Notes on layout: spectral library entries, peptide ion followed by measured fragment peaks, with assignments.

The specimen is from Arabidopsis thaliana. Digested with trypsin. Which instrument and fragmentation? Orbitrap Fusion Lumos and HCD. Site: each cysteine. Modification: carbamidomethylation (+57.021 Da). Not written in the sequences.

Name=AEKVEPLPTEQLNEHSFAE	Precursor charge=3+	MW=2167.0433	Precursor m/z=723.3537
# mz | abundance [%] | Ion
110.0710 | 28.9 | imm(H)
120.0806 | 37.4 | imm(F)
129.1018 | 47.3 | 
130.0495 | 16.0 | y1-H2O
136.0754 | 16.9 | 
148.0601 | 61.9 | y1
171.1126 | 16.6 | internal PT-CO
173.0920 | 16.6 | a2
175.1185 | 28.0 | 
181.0966 | 17.7 | internal PT-H2O
183.1482 | 13.7 | internal PL-CO
199.1074 | 18.7 | internal PT
201.0865 | 15.4 | b2
211.1434 | 11.2 | internal PL
219.0973 | 30.8 | y2
225.0751 | 14.1 | 
228.1344 | 15.8 | internal LN
267.1099 | 11.9 | internal EH
283.1411 | 14.8 | 
321.1575 | 18.3 | 
341.2209 | 11.1 | 
370.2197 | 11.3 | 
410.2407 | 15.3 | b4-H2O
420.2262 | 10.4 | 
428.2501 | 24.2 | b4
437.2121 | 11.4 | 
456.2097 | 21.0 | internal PTEQ
509.7323 | 13.2 | 
550.2939 | 12.5 | 
557.2921 | 52.9 | b5
557.8091 | 10.8 | 
567.3499 | 18.1 | 
578.2771 | 12.1 | 
586.3268 | 12.7 | 
590.2571 | 23.6 | y5
606.3294 | 10.7 | 
607.3274 | 11.9 | 
612.3921 | 17.5 | 
623.3489 | 27.7 | 
624.3541 | 28.1 | 
650.3557 | 17.4 | 
654.3459 | 23.7 | b6
686.2931 | 11.5 | 
691.3365 | 11.1 | 
695.4205 | 11.8 | 
701.3132 | 12.1 | y12++
739.4420 | 13.2 | 
767.4283 | 100.0 | b7
776.4053 | 17.0 | 
778.3705 | 21.0 | 
779.3694 | 21.1 | 
833.3423 | 23.8 | y7
925.4384 | 11.2 | 
926.4380 | 36.1 | 
946.4259 | 16.9 | y8
996.4790 | 25.8 | 
997.4758 | 54.7 | 
1056.4749 | 12.3 | y9-H2O
1057.4580 | 13.6 | y9-NH3
1096.5414 | 18.7 | 
1114.6157 | 13.7 | 
1203.5227 | 11.8 | y10
1221.6078 | 13.5 | 
1222.6083 | 15.0 | 
//
Probability: 99%